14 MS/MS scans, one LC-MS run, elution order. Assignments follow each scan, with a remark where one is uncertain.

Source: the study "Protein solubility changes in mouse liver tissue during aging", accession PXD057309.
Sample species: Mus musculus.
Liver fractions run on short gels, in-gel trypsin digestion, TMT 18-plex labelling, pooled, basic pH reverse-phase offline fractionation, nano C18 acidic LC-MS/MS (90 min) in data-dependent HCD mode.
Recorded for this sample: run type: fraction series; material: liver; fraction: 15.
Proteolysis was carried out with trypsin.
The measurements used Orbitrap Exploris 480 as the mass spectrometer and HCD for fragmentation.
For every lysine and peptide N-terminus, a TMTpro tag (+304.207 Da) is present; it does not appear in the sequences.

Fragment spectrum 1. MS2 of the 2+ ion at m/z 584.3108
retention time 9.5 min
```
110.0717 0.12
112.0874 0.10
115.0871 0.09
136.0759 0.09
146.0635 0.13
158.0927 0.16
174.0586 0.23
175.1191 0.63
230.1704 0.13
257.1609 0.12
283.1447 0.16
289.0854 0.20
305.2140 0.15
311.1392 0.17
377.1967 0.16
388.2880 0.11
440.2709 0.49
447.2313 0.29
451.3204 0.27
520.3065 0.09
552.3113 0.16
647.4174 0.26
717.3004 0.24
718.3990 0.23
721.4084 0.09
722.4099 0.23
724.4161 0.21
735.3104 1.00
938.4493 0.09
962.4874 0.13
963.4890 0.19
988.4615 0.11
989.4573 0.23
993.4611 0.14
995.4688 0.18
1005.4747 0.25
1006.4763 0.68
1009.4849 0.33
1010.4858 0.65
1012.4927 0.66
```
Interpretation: no peptide assigned
Precursor neutral mass: 1166.607 Da

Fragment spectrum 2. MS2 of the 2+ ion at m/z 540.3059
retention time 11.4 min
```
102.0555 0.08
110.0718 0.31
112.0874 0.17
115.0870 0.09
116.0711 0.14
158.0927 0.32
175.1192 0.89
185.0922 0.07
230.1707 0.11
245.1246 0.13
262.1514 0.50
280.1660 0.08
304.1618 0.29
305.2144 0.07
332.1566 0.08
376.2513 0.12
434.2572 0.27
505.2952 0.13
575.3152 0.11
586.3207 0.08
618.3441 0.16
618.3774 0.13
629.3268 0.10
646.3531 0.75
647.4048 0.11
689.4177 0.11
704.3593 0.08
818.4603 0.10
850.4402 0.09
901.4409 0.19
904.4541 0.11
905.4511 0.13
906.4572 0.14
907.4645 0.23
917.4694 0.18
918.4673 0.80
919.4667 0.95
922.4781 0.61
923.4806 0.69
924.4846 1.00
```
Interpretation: AELAESR - strong, 85%
Precursor neutral mass: 1078.597 Da
Matched peaks:
y1 175.1192
y2 262.1514
y5 575.3152
y6 704.3593
b1 376.2513
b2 505.2952
b3 618.3774
b4 689.4177
b5 818.4603
y1-NH3 158.0927
y2-NH3 245.1246
imm E 102.0555
imm R-NH3 112.0874
tag ion 305.2144

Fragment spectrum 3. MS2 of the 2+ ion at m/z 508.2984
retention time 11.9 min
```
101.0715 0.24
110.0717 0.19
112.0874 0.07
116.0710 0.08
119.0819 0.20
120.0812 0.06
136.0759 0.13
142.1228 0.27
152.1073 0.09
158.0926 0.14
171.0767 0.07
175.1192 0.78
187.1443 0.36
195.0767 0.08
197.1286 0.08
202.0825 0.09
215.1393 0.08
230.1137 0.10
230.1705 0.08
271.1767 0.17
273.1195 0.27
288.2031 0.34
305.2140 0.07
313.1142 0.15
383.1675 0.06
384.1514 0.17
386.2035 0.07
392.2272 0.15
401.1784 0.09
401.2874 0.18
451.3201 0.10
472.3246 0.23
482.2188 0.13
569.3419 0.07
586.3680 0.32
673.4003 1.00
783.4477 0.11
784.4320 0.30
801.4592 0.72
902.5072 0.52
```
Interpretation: DGGIPPR - very weak, 30%
Precursor neutral mass: 1014.582 Da
Matched peaks:
y1 175.1192
y1-NH3 158.0926
imm R-NH3 112.0874
tag ion 305.2140

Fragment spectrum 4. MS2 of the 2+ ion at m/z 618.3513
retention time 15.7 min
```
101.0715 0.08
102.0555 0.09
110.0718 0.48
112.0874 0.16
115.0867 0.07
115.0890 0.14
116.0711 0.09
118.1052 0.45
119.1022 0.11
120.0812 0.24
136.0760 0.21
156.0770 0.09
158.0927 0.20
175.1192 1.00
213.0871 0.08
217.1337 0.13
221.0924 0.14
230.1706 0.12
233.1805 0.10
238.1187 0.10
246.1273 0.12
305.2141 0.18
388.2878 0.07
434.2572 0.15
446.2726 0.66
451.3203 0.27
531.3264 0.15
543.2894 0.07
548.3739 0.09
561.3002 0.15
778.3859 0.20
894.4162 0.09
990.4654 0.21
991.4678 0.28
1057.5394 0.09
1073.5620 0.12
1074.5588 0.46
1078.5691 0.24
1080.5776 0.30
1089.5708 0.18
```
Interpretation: ASLQEVER - very weak, 35%
Precursor neutral mass: 1234.688 Da
Matched peaks:
y1 175.1192
y1-NH3 158.0927
a3 548.3739
imm Q 101.0715
imm E 102.0555
imm R-NH3 112.0874
tag ion 305.2141

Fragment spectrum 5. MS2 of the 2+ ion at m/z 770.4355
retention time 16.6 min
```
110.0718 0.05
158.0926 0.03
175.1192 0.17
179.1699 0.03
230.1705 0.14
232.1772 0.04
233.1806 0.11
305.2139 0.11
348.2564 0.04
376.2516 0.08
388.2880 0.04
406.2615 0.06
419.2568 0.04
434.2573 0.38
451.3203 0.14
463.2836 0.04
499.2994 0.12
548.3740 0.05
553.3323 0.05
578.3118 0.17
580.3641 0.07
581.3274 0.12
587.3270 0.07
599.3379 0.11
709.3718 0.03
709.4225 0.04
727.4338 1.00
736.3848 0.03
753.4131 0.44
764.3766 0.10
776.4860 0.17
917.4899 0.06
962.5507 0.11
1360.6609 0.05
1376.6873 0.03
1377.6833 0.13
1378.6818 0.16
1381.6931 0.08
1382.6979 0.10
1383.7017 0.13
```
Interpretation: TGDGQTPQK - weak, 45%
Precursor neutral mass: 1538.856 Da
Matched peaks:
y1 451.3203
y6 962.5507
b1 406.2615
b2 463.2836
b3 578.3118
tag ion 305.2139

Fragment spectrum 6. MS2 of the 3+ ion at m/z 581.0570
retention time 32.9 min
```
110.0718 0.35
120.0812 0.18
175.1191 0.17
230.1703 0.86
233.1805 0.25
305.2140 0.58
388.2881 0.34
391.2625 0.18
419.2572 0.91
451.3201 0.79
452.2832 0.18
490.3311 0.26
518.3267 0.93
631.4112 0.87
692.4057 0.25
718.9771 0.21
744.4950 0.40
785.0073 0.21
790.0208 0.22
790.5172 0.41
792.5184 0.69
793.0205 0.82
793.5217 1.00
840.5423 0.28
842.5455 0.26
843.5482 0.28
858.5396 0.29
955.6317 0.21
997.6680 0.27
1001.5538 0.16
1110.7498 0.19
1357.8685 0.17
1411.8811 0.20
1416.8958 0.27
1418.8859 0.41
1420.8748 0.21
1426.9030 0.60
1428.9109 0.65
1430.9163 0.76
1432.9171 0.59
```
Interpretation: NVIKINK - weak, 40%
Precursor neutral mass: 1740.149 Da
Matched peaks:
y1 451.3201
y4 1110.7498
b1 419.2572
b2 518.3267
b3 631.4112
a1 391.2625
a2 490.3311
tag ion 305.2140

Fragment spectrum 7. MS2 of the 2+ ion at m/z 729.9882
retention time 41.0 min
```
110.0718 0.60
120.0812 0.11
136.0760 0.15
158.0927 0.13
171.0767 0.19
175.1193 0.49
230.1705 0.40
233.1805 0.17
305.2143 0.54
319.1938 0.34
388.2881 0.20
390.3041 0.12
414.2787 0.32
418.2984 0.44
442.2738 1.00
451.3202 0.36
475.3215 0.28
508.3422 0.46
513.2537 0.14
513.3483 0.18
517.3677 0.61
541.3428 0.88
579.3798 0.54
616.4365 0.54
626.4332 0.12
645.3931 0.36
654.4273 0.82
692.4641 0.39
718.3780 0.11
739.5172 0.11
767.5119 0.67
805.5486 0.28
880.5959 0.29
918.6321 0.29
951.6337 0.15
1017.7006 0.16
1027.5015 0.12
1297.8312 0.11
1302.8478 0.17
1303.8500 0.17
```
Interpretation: HVLLLAGK - very strong, 99%
From protein: Methionine aminopeptidase 1D, mitochondrial (Metap1d, Q9CPW9) | Location: 106-113 | Precursor neutral mass: 1457.962 Da
Matched peaks:
y1 451.3202
y2 508.3422
y3 579.3798
y4 692.4641
y5 805.5486
y6 918.6321
y7 1017.7006
b1 442.2738
b2 541.3428
b3 654.4273
b4 767.5119
b5 880.5959
b6 951.6337
a1 414.2787
a2 513.3483
a3 626.4332
a4 739.5172
imm H 110.0718
tag ion 305.2143

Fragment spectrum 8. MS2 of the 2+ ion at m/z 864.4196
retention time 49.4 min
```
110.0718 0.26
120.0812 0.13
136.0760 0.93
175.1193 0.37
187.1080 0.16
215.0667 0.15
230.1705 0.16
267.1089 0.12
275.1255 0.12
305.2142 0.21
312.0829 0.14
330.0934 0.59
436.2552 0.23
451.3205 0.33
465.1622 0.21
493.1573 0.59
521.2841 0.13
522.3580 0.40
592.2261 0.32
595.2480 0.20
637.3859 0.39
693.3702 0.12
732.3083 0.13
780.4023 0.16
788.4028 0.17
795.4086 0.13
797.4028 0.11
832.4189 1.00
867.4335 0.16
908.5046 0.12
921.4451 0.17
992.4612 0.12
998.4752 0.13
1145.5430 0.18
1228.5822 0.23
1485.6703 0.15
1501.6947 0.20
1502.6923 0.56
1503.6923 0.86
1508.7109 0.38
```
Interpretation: MM[Oxidation]FMSSATAFQR - strong, 85%
From protein: Microsomal glutathione S-transferase 1 (Mgst1, Q91VS7) | Location: 27-38 | Precursor neutral mass: 1726.825 Da
Matched peaks:
y1 175.1193
y4 521.2841
y6 693.3702
y7 780.4023
y8 867.4335
y9 998.4752
y10 1145.5430
b1 436.2552
y11-CH4SO 1228.5822
b4-CH4SO 797.4028
parent-CH4SO²⁺ 832.4189
imm F 120.0812
tag ion 305.2142

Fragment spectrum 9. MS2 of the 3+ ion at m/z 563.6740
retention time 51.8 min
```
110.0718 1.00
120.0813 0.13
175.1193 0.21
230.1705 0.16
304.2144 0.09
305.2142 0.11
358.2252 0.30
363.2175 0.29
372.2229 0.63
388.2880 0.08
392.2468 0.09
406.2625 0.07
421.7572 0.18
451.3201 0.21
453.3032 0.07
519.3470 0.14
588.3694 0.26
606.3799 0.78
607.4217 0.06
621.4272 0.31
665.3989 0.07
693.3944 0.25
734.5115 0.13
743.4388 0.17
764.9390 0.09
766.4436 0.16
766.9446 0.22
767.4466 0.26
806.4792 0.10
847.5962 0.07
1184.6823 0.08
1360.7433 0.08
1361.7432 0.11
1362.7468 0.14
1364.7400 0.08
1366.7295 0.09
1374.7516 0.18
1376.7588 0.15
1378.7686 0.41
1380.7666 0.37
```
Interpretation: SLGMIFEKR - strong, 90%
From protein: Ornithine transcarbamylase, mitochondrial (Otc, P11725) | Location: 81-89 | Precursor neutral mass: 1688.000 Da
Matched peaks:
y1 175.1193
y2 607.4217
y2²⁺ 304.2144
y7 1184.6823
b1 392.2468
b4 693.3944
b5 806.4792
a4 665.3989
imm F 120.0813
tag ion 305.2142

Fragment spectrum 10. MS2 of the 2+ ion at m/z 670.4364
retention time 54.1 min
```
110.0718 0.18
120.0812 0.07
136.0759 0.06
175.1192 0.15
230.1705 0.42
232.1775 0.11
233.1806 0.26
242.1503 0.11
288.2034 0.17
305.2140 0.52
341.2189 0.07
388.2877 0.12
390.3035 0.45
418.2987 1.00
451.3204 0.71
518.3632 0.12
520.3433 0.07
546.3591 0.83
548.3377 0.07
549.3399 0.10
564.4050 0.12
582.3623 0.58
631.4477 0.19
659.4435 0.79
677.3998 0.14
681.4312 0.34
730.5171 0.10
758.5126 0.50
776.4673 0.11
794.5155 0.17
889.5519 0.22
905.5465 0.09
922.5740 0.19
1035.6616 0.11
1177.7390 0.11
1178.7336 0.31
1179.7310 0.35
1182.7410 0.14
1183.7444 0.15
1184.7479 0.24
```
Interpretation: LMGAVIK - moderate, 80%
Precursor neutral mass: 1338.858 Da
Matched peaks:
y1 451.3204
y2 564.4050
y6 922.5740
b1 418.2987
b2 549.3399
b4 677.3998
b5 776.4673
b6 889.5519
y6-NH3 905.5465
a1 390.3035
internal-GAVI 341.2189
tag ion 305.2140

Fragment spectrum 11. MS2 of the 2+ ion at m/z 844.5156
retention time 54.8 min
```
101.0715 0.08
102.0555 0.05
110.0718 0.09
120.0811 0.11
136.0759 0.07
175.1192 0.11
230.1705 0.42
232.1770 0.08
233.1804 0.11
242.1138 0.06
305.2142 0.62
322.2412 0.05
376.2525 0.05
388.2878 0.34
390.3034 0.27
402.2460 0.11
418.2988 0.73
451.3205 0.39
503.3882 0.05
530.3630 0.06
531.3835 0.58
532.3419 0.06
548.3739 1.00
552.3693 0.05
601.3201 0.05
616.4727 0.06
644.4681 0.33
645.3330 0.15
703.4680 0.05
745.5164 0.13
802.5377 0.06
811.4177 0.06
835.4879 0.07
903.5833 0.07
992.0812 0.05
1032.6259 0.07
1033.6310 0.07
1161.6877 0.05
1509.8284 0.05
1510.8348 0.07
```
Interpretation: LTLAFSAQTK - weak, 45%
Precursor neutral mass: 1687.017 Da
Matched peaks:
y1 451.3205
y2 552.3693
b1 418.2988
b4 703.4680
a1 390.3034
imm Q 101.0715
imm F 120.0811
tag ion 305.2142
Probable second peptide in the scan: LLITGTEQFNQKPK/3 at m/z 843.85, with b2 531.3835, y2 548.3739, b3 644.4681, b4 745.5164, b5 802.5377, b6 903.5833, b7 1032.6259

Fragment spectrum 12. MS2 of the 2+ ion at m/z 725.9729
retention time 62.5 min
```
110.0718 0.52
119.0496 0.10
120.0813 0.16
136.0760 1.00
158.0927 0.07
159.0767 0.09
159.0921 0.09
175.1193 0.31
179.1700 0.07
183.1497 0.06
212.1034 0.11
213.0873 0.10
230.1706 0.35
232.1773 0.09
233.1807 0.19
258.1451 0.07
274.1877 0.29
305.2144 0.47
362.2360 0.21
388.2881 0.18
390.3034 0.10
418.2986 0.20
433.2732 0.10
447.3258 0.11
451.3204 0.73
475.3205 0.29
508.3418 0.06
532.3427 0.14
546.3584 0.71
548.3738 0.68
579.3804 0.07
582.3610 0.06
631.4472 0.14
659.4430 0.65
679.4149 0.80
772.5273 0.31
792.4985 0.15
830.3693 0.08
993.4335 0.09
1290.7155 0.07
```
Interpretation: GIAIIPMK - very strong, 98%
From protein: Aldehyde oxidase 3 (Aox3, G3X982) | Location: 1002-1009 | Precursor neutral mass: 1449.931 Da
Matched peaks:
y1 451.3204
y2 582.3610
y3 679.4149
y4 792.4985
b1 362.2360
b2 475.3205
b3 546.3584
b4 659.4430
b5 772.5273
a2 447.3258
a4 631.4472
tag ion 305.2144

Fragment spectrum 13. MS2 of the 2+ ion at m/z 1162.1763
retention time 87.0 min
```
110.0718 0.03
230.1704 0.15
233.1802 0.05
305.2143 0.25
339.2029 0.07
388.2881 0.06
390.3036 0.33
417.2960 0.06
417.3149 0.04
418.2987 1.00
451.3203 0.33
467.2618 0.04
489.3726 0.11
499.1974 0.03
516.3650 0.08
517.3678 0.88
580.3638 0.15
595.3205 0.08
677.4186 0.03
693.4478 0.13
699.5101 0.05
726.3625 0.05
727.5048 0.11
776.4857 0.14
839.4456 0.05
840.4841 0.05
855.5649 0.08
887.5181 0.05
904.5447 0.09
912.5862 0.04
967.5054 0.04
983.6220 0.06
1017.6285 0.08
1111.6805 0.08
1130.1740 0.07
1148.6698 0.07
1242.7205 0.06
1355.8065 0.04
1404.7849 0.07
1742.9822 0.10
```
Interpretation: IVPLQGAQMLQM[Oxidation]LEK - very strong, 99%
From protein: Glycine N-acyltransferase (Glyat, Q91XE0) | Location: 2-16 | Precursor neutral mass: 2322.338 Da
Matched peaks:
y1 451.3203
y2 580.3638
y3 693.4478
y4 840.4841
b1 418.2987
b2 517.3678
b4 727.5048
b5 855.5649
b6 912.5862
b7 983.6220
b8 1111.6805
b9 1242.7205
b10 1355.8065
y4-CH4SO 776.4857
y5-CH4SO 904.5447
y6-CH4SO 1017.6285
y7-CH4SO 1148.6698
y10-CH4SO 1404.7849
y13-CH4SO 1742.9822
a1 390.3036
a2 489.3726
a4 699.5101
parent-CH4SO²⁺ 1130.1740
internal-PLQ 339.2029
internal-PLQGA 467.2618
internal-PLQGAQ 595.3205
tag ion 305.2143

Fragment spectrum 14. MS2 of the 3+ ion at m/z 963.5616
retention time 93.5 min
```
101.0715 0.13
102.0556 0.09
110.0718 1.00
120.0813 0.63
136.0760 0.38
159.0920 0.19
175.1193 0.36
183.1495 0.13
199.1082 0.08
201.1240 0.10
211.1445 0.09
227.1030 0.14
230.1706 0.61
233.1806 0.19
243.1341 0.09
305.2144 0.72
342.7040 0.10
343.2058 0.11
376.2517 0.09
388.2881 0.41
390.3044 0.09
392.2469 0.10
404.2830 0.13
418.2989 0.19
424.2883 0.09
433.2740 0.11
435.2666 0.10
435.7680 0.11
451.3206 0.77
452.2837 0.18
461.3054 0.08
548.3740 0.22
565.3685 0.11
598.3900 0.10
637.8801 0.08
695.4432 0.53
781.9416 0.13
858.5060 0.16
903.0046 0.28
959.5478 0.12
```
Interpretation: FLGYTEKDLELLYPFK - very strong, 98%
From protein: Epoxide hydrolase 1 (Ephx1, Q9D379) | Location: 271-286 | Precursor neutral mass: 2887.663 Da
Matched peaks:
y1 451.3206
y2 598.3900
y3 695.4432
y4 858.5060
b1 452.2837
b2 565.3685
b8²⁺ 781.9416
b10²⁺ 903.0046
b11²⁺ 959.5478
a1 424.2883
imm E 102.0556
imm F 120.0813
imm Y 136.0760
tag ion 305.2144